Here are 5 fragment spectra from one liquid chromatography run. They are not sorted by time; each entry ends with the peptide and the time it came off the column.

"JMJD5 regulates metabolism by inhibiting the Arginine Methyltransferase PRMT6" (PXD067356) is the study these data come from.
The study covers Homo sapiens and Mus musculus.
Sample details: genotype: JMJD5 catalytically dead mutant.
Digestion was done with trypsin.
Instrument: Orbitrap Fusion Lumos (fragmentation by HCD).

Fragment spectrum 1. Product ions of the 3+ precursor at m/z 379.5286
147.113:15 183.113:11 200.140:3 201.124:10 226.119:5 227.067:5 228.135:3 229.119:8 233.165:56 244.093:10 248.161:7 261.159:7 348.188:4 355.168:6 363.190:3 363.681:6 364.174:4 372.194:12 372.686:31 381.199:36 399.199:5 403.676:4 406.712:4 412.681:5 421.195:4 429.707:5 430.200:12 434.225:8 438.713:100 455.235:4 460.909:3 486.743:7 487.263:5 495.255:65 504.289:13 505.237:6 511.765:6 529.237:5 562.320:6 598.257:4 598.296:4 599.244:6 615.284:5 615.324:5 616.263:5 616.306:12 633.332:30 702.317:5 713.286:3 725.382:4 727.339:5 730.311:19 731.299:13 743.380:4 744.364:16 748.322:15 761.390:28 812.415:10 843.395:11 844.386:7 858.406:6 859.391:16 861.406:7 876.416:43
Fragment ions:
mz,ion
147.113,y1 +K
348.188,y3 +SN
504.289,y4 +R
633.332,y5 +E
761.390,y6 +Q
381.199,y6²⁺
495.255,y8²⁺ +LD
261.159,b2 +FL
876.416,b7
438.713,b7²⁺
487.263,y4-NH3
615.324,y5-H2O
616.306,y5-NH3
743.380,y6-H2O
744.364,y6-NH3
372.194,y6-H2O²⁺
372.686,y6-NH3²⁺
486.743,y8-NH3²⁺
615.284,b5-H2O
616.263,b5-NH3
858.406,b7-H2O
859.391,b7-NH3
429.707,b7-H2O²⁺
430.200,b7-NH3²⁺
233.165,a2
201.124,int(LD-CO)
229.119,int(LD)
244.093,int(DQ)
529.237,int(DQER)
Peptide: FLDQERSNK (confident)
Likely co-fragmented peptide: VQVSYKGETK/3 at m/z 380.21, with b2 228.135, y2 248.161, y4 434.225, y5 562.320, y6 725.382, y7 812.415
RT: 17.9 min

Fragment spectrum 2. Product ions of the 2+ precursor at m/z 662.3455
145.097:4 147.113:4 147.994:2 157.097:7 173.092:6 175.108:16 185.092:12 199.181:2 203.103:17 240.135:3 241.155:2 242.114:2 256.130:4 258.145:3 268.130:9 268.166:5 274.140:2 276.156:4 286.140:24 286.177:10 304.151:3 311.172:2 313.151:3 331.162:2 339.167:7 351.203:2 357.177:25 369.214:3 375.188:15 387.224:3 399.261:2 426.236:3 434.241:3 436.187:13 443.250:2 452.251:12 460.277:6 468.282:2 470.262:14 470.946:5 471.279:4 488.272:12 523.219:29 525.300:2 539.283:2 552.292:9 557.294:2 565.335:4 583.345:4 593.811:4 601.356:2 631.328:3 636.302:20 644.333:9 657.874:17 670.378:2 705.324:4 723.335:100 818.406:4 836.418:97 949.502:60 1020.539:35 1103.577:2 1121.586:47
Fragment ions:
mz,ion
147.113,y1 +K
276.156,y2 +E
436.187,y3 +C(+57.02)
523.219,y4 +S
636.302,y5 +L
723.335,y6 +S
836.418,y7 +I
949.502,y8 +L
1020.539,y9 +A
1121.586,y10 +T
203.103,b2 +TT
304.151,b3 +T
375.188,b4 +A
488.272,b5 +L
601.356,b6 +I
258.145,y2-H2O
705.324,y6-H2O
818.406,y7-H2O
1103.577,y10-H2O
552.292,y10-H2O²⁺
185.092,b2-H2O
286.140,b3-H2O
357.177,b4-H2O
470.262,b5-H2O
583.345,b6-H2O
670.378,b7-H2O
175.108,a2
460.277,a5
145.097,int(TA-CO)
173.092,int(TA)
256.130,int(TTA-H2O)
268.166,int(TAL-H2O)
274.140,int(TTA)
286.177,int(TAL)
387.224,int(TTAL)
399.261,int(TALI)
Peptide: TTTALISLSC(+57.02)EK (confident)
RT: 33.9 min

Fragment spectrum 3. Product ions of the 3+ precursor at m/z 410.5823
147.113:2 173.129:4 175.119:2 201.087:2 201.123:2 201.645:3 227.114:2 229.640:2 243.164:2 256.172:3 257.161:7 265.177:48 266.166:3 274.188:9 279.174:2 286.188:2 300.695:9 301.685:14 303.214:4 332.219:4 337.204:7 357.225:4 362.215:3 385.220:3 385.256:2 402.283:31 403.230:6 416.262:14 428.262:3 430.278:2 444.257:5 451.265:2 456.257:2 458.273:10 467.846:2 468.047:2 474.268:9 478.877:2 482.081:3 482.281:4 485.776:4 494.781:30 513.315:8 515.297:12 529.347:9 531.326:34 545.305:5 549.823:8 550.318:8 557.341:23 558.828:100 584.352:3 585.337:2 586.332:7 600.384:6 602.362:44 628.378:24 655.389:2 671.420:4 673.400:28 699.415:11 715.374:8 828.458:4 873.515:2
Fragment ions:
mz,ion
147.113,y1 +K
303.214,y2 +R
402.283,y3 +V
201.645,y3²⁺
531.326,y4 +E
266.166,y4²⁺
602.362,y5 +A
301.685,y5²⁺
673.400,y6 +A
337.204,y6²⁺
873.515,y8 +TV
558.828,y10²⁺ +SR
201.123,b2 +IS
357.225,b3 +R
458.273,b4 +T
229.640,b4²⁺
557.341,b5 +V
279.174,b5²⁺
628.378,b6 +A
699.415,b7 +A
828.458,b8 +E
286.188,y2-NH3
385.256,y3-NH3
513.315,y4-H2O
257.161,y4-H2O²⁺
584.352,y5-H2O
585.337,y5-NH3
655.389,y6-H2O
549.823,y10-H2O²⁺
550.318,y10-NH3²⁺
173.129,a2
430.278,a4
529.347,a5
600.384,a6
671.420,a7
201.087,int(AE)
385.220,int(EVR)
428.262,int(RTVA)
444.257,int(SRTV)
456.257,int(AEVR)
Peptide: ISRTVAAEVRK (confident)
RT: 17.6 min

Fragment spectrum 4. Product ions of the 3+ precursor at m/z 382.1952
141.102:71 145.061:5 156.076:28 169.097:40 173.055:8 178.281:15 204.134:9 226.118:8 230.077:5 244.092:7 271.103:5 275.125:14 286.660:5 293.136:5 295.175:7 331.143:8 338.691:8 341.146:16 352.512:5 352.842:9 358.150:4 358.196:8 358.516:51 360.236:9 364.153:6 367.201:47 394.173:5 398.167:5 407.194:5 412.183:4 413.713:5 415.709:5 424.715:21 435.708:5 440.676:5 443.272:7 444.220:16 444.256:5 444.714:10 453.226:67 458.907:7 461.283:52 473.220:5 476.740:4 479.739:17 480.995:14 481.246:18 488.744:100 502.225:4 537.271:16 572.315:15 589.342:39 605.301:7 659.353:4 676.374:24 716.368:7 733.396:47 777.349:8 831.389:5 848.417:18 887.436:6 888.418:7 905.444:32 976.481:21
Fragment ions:
mz,ion
204.134,y2 +GK
360.236,y3 +R
461.283,y4 +T
589.342,y5 +Q
295.175,y5²⁺
676.374,y6 +S
338.691,y6²⁺
733.396,y7 +G
367.201,y7²⁺
848.417,y8 +D
424.715,y8²⁺
905.444,y9 +G
453.226,y9²⁺
976.481,y10 +A
488.744,y10²⁺
537.271,y11²⁺ +P
358.516,y11³⁺
169.097,b2 +AP
412.183,b5 +AGD
443.272,y4-H2O
444.256,y4-NH3
572.315,y5-NH3
286.660,y5-NH3²⁺
659.353,y6-NH3
716.368,y7-NH3
358.196,y7-H2O²⁺
831.389,y8-NH3
415.709,y8-H2O²⁺
887.436,y9-H2O
888.418,y9-NH3
444.220,y9-H2O²⁺
444.714,y9-NH3²⁺
479.739,y10-H2O²⁺
394.173,b5-H2O
141.102,a2
145.061,int(GS)
173.055,int(GD)
226.118,int(PAG)
230.077,int(GDG)
244.092,int(AGD)
341.146,int(PAGD)
398.167,int(PAGDG)
Peptide: APAGDGSQTRGK (confident)
RT: 3.7 min

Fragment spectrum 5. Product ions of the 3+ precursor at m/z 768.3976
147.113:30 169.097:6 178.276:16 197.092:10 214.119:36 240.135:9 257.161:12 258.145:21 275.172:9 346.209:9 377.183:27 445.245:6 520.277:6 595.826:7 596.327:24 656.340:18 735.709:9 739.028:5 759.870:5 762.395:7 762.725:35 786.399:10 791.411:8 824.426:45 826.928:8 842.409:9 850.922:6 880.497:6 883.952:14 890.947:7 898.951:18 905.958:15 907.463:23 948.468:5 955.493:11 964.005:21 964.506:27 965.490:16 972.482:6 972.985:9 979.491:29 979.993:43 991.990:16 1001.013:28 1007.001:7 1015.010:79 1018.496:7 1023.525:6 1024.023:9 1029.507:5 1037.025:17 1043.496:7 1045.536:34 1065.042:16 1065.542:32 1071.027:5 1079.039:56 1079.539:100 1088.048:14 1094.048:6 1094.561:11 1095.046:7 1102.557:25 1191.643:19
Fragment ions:
mz,ion
147.113,y1 +K
275.172,y2 +Q
346.209,y3 +A
656.340,y5 +YF
842.409,y7 +AD
786.399,y14²⁺
850.922,y15²⁺ +E
907.463,y16²⁺ +L
964.005,y17²⁺ +I
1045.536,y18²⁺ +Y
1102.557,y19²⁺ +N
214.119,b2 +VN
377.183,b3 +Y
824.426,b15²⁺
905.958,b16²⁺ +Y
979.491,b17²⁺ +F
1015.010,b18²⁺ +A
1079.039,b19²⁺ +Q
257.161,y2-H2O
258.145,y2-NH3
898.951,y16-NH3²⁺
955.493,y17-NH3²⁺
1037.025,y18-NH3²⁺
1094.048,y19-NH3²⁺
197.092,b2-NH3
762.395,precursor-H2O³⁺
762.725,precursor-NH3³⁺
964.506,y17²⁺ M+1
979.993,b17²⁺ M+1
1079.539,b19²⁺ M+1
Peptide: VNYILESRASTARADYFAQK (confident)
RT: 33.5 min